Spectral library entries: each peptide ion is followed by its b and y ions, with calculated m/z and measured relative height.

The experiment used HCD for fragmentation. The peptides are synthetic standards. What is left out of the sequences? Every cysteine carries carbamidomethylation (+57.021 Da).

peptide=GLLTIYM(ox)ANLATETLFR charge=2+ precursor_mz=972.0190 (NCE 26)
171.11	9	b(2)
175.12	14	y(1)
284.20	27	b(3)
322.19	20	y(2)
385.24	64	b(4)
435.27	13	y(3)
498.33	21	b(5)
536.32	25	y(4)
641.83	4	y(11)++
661.39	10	b(6)
665.36	20	y(5)
723.36	31	y(12)++
766.41	53	y(6)
779.90	6	y(13)++
808.43	9	b(7)
830.42	18	y(14)++
837.45	80	y(7)
879.46	10	b(8)
886.97	13	y(15)++
950.53	30	y(8)
993.51	6	b(9)
1064.57	58	y(9)
1106.59	13	b(10)
1135.61	72	y(10)
1177.63	5	b(11)
1278.68	1	b(12)
1282.65	51	y(11)
1445.71	100	y(12)
1558.79	17	y(13)
1659.84	6	y(14)

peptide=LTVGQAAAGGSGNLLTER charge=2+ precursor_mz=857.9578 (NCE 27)
175.12	8	y(1)
215.14	10	b(2)
304.16	5	y(2)
314.21	1	b(3)
371.23	5	b(4)
405.21	18	y(3)
499.29	10	b(5)
518.29	11	y(4)
570.32	14	b(6)
573.30	2	y(12)++
608.82	2	y(13)++
631.38	4	y(5)
641.36	11	b(7)
672.85	4	y(14)++
701.36	10	y(15)++
712.40	8	b(8)
745.42	2	y(6)
750.89	12	y(16)++
769.42	4	b(9)
801.42	3	y(17)++
802.44	16	y(7)
826.44	2	b(10)
889.47	14	y(8)
946.50	28	y(9)
1003.52	100	y(10)
1074.55	86	y(11)
1084.54	2	b(13)
1145.59	72	y(12)
1197.62	3	b(14)
1216.63	51	y(13)
1310.71	2	b(15)
1344.69	8	y(14)
1401.71	19	y(15)
1500.78	3	y(16)

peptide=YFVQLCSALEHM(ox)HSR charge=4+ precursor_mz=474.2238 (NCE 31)
175.12	26	y(1)
262.15	16	y(2)
273.63	1	y(4)++
309.15	2	y(7)+++
311.14	87	b(2)
332.83	1	y(8)+++
342.16	25	y(5)++
399.21	23	y(3)
406.68	16	y(6)++
410.21	33	b(3)
415.18	6	y(10)+++
463.22	48	y(7)++
495.56	2	y(12)+++
498.74	34	y(8)++
538.27	39	b(4)
542.25	100	y(9)++
546.25	17	y(4)
622.27	40	y(10)++
651.35	13	b(5)
678.81	15	y(11)++
683.30	26	y(5)
742.84	3	y(12)++
748.34	17	b(12)++
812.35	18	y(6)
925.43	7	y(7)
996.47	2	y(8)
1083.50	2	y(9)

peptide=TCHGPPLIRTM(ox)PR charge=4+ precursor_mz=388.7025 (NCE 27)
175.12	17	y(1)
200.08	5	b(3)++
228.59	4	b(4)++
272.17	3	y(2)
277.11	6	b(5)++
325.64	3	b(6)++
333.86	4	y(8)+++
338.68	1	y(5)++
366.21	5	y(9)+++
395.22	30	y(6)++
399.14	3	b(3)
430.91	5	y(11)+++
451.77	31	y(7)++
456.17	20	b(4)
484.25	14	y(12)+++
500.29	100	y(8)++
520.25	3	y(4)
548.82	9	y(9)++
553.22	5	b(5)
577.33	19	y(10)++

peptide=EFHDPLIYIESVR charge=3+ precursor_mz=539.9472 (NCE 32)
175.12	17	y(1)
274.19	3	y(2)
302.18	4	y(5)++
313.63	2	b(5)++
361.22	31	y(3)
370.17	2	b(6)++
383.71	4	y(6)++
414.18	9	b(3)
426.72	1	b(7)++
490.26	100	y(4)
508.25	1	b(8)++
529.20	31	b(4)
603.35	72	y(5)
626.26	12	b(5)
739.34	54	b(6)
766.41	82	y(6)
852.43	32	b(7)
879.49	11	y(7)
1015.49	15	b(8)
1089.63	1	y(9)
1128.57	1	b(9)

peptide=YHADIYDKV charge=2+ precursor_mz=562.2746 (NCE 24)
118.09	7	y(1)
246.18	19	y(2)
301.13	85	b(2)
361.21	6	y(3)
372.17	18	b(3)
480.74	49	y(8)++
487.19	11	b(4)
503.74	10	b(8)++
524.27	9	y(4)
600.28	18	b(5)
637.36	11	y(5)
752.38	20	y(6)
763.34	26	b(6)
823.42	100	y(7)
878.37	61	b(7)
1006.46	12	b(8)

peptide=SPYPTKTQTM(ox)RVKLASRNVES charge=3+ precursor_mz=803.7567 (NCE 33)
106.05	1	y(1)
185.09	56	b(2)
348.16	22	b(3)
445.21	3	b(4)
502.28	1	y(9)++
629.86	2	y(11)++
753.91	3	y(13)++
762.37	5	y(7)
817.94	6	y(14)++
868.46	19	y(15)++
875.46	6	y(8)
903.46	2	b(8)
932.51	10	y(16)++
983.03	22	y(17)++
1003.55	6	y(9)
1004.50	3	b(9)
1031.56	100	y(18)++
1102.62	4	y(10)
1113.09	21	y(19)++

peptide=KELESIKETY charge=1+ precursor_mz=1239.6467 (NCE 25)
258.14	2	b(2)
500.27	8	b(4)
540.27	19	y(4)
587.30	11	b(5)
653.35	9	y(5)
700.39	89	b(6)
740.38	26	y(6)
828.48	91	b(7)
869.43	8	y(7)
957.53	93	b(8)
982.51	18	y(8)
1058.57	100	b(9)
1111.55	12	y(9)